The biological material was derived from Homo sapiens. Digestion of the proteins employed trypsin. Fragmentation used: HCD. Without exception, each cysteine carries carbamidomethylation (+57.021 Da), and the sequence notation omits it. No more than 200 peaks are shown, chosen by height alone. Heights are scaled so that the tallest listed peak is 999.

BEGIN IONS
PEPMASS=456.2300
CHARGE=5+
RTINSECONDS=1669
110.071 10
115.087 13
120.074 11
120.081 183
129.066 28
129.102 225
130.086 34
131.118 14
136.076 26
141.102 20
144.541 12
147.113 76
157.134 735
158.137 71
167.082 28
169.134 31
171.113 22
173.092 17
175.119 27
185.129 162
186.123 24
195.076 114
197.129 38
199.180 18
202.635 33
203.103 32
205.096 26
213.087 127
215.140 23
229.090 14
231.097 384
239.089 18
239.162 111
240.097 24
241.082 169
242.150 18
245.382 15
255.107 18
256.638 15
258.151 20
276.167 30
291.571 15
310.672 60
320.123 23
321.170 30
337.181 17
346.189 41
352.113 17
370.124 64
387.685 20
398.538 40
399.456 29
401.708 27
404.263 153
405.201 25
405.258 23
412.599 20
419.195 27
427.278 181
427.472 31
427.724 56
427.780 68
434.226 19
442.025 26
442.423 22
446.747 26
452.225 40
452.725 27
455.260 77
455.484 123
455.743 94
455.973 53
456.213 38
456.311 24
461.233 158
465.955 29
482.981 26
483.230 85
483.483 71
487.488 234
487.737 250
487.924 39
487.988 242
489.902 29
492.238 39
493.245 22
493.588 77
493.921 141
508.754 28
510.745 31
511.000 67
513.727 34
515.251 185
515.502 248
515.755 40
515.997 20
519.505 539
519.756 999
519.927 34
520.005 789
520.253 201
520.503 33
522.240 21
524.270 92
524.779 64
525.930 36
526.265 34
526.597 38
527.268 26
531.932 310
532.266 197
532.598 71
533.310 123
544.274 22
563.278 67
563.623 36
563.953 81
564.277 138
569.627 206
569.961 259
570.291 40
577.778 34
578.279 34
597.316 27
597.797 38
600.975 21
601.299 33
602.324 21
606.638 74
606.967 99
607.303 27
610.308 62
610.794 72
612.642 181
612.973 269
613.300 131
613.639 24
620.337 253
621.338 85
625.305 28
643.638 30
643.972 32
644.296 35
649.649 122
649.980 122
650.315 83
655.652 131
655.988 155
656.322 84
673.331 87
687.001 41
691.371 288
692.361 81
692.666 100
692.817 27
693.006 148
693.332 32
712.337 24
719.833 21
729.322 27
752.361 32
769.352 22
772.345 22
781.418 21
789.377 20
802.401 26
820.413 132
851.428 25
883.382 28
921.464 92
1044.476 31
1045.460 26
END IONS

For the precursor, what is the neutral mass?
Subtract 1.00728 from the m/z and multiply the result by 5: 2276.114 Da.

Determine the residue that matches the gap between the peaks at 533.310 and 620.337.
The gap equals 87.027 and corresponds to serine (S), which has a residue mass of 87.032.

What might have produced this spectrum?
ALQEEIDRESGKTEASETRK
Confidence: high, 99%

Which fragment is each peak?
mz,ion
129.102,y1-18
130.086,y1-17
147.113,y1
157.134,a2
158.137,a2 isotope
185.129,b2
202.635,y3^2
258.151,y4-18^2
310.672,y5^2
337.181,y6-18^2
346.189,y6^2
398.538,y11^3
401.708,y7-18^2
404.263,y3
442.025,y19^5
452.225,y8-18^2
452.725,y8-18^2 isotope
461.233,y8^2
493.588,y13^3
531.932,y14^3
532.266,y14^3 isotope
532.598,y14^3 2nd isotope
533.310,y4
569.627,y15^3
569.961,y15^3 isotope
570.291,y15^3 2nd isotope
577.778,b10-17^2
578.279,b10-17^2 isotope
597.316,y11^2
602.324,y5-18
612.642,y16^3
612.973,y16^3 isotope
620.337,y5
621.338,y5 isotope
625.305,b17^3
655.652,y17^3
655.988,y17^3 isotope
656.322,y17^3 2nd isotope
691.371,y6
802.401,y7-18
820.413,y7
921.464,y8